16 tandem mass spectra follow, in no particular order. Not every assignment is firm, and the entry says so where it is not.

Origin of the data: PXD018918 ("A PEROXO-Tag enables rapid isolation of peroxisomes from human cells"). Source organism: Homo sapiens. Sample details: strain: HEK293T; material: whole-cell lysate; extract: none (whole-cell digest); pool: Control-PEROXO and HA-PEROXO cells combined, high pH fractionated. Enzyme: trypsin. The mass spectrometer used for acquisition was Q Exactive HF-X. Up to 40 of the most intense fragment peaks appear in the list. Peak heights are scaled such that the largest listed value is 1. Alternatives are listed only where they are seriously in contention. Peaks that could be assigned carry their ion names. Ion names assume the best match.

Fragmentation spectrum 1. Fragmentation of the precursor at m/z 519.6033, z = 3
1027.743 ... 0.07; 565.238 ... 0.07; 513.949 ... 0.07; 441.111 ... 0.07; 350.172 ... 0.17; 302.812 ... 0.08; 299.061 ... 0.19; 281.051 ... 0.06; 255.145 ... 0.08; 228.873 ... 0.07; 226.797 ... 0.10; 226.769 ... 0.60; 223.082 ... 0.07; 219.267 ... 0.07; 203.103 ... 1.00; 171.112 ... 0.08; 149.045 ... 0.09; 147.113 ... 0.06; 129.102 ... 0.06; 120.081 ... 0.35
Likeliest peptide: none found

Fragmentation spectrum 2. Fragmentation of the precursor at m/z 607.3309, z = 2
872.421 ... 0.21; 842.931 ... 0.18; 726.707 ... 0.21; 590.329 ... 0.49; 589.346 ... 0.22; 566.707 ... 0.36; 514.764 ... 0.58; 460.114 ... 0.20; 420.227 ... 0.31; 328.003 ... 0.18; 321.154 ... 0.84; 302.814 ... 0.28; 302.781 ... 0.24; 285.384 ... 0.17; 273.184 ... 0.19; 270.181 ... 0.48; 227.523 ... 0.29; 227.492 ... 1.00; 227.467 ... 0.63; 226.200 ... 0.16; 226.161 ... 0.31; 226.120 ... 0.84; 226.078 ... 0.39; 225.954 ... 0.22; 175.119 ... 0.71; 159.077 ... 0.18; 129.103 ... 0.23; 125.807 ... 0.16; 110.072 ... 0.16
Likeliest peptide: no reliable match

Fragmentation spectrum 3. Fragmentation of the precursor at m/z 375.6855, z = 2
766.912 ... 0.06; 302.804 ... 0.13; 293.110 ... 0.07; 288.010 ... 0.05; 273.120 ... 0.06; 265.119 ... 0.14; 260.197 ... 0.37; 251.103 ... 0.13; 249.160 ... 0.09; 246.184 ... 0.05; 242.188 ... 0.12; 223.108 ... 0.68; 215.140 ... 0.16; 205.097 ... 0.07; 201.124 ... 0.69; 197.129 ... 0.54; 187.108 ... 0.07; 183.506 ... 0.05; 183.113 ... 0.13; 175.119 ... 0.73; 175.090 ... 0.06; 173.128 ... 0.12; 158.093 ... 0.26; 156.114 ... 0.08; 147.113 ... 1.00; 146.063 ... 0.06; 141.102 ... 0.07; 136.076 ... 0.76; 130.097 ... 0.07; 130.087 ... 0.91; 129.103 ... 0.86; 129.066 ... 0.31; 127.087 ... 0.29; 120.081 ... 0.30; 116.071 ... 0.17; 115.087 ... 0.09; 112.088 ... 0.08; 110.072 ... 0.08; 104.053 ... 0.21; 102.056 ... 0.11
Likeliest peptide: no reliable match

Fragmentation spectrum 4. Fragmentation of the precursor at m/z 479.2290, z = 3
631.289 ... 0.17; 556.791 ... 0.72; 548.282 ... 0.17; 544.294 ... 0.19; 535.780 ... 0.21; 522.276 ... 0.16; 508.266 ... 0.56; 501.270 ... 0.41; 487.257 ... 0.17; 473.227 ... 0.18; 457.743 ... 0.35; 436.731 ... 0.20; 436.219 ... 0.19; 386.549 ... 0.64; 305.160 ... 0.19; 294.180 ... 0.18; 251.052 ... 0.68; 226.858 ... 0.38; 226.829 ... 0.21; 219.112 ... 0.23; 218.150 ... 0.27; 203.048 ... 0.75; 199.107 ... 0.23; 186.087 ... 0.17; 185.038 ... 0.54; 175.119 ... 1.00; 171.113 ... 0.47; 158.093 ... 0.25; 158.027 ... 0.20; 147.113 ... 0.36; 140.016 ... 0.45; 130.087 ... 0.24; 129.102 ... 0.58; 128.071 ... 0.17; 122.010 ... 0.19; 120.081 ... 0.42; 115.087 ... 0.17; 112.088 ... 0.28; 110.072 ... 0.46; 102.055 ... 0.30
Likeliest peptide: none found

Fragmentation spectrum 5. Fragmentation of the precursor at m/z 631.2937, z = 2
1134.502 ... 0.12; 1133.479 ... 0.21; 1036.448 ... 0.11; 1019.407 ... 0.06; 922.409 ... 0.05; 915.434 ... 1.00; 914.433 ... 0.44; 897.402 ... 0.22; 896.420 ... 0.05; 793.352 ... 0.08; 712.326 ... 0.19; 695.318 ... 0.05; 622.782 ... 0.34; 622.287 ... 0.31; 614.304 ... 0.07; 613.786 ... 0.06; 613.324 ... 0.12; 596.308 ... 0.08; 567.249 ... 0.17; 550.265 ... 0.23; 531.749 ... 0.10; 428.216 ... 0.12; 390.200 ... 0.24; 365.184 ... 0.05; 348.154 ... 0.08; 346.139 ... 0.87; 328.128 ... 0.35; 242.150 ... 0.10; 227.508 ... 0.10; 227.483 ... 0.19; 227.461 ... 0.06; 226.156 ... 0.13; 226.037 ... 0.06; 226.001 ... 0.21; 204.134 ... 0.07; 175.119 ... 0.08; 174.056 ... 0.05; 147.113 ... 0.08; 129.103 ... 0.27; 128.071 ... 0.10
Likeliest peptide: not identified

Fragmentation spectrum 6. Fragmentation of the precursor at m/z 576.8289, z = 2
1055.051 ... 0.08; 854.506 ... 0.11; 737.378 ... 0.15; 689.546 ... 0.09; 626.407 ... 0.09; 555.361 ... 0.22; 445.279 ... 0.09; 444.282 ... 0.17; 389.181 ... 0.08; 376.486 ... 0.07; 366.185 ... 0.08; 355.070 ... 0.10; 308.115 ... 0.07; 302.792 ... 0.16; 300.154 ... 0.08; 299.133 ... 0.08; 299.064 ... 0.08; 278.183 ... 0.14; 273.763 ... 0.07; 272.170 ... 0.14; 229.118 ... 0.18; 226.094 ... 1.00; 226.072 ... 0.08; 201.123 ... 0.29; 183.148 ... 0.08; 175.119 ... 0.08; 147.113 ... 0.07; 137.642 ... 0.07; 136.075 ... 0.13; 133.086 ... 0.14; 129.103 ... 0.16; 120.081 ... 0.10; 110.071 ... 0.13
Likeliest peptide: unknown

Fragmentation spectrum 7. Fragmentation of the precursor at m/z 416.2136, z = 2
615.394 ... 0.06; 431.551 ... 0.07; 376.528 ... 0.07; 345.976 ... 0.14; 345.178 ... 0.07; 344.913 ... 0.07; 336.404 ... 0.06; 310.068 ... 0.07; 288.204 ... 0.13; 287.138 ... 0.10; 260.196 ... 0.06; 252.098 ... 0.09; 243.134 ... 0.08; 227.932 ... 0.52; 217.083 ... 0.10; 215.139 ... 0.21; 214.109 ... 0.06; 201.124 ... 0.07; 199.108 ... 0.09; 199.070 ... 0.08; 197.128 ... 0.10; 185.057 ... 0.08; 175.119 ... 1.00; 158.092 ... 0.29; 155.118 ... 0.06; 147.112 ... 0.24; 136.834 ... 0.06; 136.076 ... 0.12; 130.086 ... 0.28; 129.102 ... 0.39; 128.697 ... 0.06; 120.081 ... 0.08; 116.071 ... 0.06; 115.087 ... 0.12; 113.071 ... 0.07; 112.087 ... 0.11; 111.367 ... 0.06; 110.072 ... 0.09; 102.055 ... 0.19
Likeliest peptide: unknown

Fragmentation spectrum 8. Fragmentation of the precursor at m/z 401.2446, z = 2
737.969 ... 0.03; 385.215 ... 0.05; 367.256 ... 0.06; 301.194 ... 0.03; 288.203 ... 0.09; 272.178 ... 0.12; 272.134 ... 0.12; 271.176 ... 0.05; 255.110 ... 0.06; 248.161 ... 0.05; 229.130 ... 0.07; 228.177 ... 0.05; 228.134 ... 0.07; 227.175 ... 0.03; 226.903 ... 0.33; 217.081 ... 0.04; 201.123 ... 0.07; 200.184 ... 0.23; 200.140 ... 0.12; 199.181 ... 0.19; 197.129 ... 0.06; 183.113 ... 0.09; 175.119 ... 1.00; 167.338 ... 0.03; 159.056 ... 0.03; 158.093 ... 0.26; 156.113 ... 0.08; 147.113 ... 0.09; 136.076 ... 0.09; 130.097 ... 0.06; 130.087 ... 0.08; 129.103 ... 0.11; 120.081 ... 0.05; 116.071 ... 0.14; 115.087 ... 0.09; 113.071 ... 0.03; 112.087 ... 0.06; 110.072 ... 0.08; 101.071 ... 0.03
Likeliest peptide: unidentified

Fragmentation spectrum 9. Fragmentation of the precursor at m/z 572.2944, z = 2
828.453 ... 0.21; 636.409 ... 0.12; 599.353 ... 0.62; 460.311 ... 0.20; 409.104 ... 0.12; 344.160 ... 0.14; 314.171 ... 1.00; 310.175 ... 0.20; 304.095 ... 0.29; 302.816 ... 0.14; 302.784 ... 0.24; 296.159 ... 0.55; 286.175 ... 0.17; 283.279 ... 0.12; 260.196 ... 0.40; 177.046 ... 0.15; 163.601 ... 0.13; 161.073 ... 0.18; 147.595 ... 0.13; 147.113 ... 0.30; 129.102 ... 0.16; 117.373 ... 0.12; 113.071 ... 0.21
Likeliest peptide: unknown

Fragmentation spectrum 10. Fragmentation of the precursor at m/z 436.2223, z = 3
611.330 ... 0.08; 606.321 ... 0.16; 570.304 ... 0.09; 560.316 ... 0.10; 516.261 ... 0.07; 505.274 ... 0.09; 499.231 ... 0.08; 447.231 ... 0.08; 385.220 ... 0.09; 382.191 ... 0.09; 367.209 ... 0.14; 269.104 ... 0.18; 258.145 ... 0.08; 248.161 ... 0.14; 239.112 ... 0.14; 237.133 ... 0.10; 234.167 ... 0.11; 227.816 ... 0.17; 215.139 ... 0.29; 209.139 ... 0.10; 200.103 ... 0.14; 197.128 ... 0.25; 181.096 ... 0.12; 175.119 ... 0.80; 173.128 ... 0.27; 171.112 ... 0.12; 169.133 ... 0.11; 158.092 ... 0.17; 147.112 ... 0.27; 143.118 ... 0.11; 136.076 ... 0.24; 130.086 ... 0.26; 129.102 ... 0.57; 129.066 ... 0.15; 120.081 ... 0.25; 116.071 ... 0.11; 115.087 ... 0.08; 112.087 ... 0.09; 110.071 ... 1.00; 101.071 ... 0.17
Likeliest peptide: unassigned

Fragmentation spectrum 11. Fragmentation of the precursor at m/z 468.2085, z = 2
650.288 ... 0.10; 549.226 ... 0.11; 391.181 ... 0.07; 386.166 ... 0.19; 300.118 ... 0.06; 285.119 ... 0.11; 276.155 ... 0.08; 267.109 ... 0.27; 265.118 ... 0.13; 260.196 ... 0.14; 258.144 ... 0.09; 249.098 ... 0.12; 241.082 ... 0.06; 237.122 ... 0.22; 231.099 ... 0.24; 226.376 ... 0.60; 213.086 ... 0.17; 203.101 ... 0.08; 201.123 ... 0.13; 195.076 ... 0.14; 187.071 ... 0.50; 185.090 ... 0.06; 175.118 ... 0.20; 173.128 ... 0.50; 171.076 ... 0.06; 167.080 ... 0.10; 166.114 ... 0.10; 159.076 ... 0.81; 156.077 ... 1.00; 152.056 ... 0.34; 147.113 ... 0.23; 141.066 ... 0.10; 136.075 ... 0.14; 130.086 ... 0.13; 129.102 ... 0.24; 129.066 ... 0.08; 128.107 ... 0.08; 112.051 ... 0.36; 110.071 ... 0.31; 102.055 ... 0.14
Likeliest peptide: unassigned

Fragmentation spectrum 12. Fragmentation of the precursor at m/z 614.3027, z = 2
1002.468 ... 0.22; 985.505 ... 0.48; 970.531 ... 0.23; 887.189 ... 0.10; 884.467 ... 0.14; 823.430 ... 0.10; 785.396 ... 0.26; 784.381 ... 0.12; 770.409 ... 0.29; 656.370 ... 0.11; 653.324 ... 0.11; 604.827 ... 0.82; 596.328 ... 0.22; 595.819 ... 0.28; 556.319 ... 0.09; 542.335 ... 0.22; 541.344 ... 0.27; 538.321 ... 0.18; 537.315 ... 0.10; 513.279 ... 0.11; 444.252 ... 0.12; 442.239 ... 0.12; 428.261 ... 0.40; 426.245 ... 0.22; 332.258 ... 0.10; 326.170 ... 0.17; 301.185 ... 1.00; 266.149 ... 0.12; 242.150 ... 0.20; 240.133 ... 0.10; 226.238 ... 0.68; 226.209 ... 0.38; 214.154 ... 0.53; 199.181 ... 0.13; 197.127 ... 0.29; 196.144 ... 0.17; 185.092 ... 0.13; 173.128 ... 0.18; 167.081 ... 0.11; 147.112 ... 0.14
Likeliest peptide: none found

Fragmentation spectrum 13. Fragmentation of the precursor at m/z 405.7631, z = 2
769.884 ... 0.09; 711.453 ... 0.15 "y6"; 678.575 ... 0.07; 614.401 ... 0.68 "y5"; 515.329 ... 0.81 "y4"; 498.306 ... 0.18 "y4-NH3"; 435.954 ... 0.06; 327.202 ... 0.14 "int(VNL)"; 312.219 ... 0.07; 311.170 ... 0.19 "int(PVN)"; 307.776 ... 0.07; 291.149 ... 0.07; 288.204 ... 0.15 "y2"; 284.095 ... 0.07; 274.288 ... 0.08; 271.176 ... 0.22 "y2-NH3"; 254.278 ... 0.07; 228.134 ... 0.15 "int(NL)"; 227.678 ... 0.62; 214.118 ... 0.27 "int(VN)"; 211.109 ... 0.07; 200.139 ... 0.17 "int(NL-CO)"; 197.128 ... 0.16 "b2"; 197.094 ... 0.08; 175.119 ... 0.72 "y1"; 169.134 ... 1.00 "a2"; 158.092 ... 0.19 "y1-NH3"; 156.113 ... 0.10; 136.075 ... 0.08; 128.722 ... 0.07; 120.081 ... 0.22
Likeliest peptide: VPVNLLR (confidence 90%)
Molecular formula: C37H67N11O9
Source protein: Cytoplasmic dynein 1 heavy chain 1 (DYNC1H1, Q14204)
Protein positions: 4134-4140
Protein's organism: Homo sapiens

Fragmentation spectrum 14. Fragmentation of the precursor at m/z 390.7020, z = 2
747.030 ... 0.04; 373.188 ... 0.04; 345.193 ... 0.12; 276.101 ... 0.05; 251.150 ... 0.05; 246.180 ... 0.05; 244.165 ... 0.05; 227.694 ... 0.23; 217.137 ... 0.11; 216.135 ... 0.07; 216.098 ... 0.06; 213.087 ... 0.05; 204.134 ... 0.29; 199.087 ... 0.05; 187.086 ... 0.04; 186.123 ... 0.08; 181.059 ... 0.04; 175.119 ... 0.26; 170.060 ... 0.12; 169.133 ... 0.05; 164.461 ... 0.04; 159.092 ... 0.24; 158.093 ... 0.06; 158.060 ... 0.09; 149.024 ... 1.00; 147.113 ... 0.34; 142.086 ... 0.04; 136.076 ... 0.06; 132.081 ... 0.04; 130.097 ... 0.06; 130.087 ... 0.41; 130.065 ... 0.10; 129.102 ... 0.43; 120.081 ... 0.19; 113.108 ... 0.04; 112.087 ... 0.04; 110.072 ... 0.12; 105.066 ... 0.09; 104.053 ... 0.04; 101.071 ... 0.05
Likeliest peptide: unidentified

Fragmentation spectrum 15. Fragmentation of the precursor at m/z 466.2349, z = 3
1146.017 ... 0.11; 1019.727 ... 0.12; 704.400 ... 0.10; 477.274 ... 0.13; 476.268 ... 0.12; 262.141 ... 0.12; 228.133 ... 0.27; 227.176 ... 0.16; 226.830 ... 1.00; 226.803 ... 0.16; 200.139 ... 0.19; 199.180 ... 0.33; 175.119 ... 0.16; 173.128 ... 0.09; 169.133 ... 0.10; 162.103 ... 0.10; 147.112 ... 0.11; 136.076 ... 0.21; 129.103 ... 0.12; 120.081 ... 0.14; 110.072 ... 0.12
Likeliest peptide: not identified

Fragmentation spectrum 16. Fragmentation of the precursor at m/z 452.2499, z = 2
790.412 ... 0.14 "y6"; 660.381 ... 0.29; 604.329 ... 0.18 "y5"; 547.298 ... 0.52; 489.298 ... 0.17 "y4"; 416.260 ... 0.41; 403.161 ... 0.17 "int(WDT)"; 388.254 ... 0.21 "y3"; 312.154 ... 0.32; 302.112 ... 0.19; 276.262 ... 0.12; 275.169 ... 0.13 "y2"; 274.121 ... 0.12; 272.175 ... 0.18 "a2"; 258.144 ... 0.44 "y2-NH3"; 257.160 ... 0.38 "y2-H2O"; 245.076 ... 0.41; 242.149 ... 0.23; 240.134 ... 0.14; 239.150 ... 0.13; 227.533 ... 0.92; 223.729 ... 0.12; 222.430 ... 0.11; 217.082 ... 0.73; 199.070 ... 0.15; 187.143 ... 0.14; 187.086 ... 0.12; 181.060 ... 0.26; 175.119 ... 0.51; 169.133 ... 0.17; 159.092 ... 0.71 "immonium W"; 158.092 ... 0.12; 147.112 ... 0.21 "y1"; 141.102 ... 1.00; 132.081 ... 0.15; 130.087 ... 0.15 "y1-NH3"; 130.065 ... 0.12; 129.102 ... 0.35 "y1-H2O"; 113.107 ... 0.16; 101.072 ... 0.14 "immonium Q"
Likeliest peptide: IWDTLQK (confidence 98%)
Molecular formula: C42H66N10O12
Source protein: Leucine-rich PPR motif-containing protein, mitochondrial (LRPPRC, P42704)
Protein positions: 149-155
Protein's organism: Homo sapiens